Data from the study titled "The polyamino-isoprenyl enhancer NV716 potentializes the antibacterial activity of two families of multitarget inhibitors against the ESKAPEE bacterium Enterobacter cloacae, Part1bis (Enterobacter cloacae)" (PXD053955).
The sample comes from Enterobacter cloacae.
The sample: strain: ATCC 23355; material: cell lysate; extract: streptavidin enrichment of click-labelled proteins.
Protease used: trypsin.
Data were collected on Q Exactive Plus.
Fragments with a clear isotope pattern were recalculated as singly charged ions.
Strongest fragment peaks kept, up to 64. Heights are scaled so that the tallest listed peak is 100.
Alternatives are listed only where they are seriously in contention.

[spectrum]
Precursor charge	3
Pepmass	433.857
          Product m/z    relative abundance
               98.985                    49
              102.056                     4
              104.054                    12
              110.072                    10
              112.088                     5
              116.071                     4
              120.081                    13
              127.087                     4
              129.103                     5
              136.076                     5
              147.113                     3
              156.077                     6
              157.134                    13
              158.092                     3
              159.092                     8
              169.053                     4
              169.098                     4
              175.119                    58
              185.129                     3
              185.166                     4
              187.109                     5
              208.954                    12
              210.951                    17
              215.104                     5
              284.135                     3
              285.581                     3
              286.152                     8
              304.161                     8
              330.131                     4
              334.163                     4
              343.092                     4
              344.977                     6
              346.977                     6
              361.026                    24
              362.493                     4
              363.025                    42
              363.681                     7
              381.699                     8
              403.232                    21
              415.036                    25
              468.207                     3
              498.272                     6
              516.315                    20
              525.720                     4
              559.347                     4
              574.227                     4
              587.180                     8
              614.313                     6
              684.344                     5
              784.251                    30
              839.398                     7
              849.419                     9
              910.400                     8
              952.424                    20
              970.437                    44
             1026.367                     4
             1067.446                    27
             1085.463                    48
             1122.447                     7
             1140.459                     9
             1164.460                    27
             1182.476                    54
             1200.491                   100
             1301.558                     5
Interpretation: VDDMAVDLVER with a calcium ion in place of two protons (+37.947 Da) (unlocalised) (confidence 90%)
Neutral mass: 1298.549 Da
Identified fragments:
ion	m/z
y10	1200.491
y1	175.119
y10-H2O	1182.476
y9	1085.463
y8	970.437
b7	784.251
y9-H2O	1067.446
y3	403.232
y4	516.315
y8-H2O	952.424
imm(M)	104.054
y2-H2O	286.152
y2	304.161
y7	839.398
imm(R-NH3)	112.088
a2	187.109
b2	215.104
y9(3+)	362.493
b3	330.131
imm(E)	102.056
y1-NH3	158.092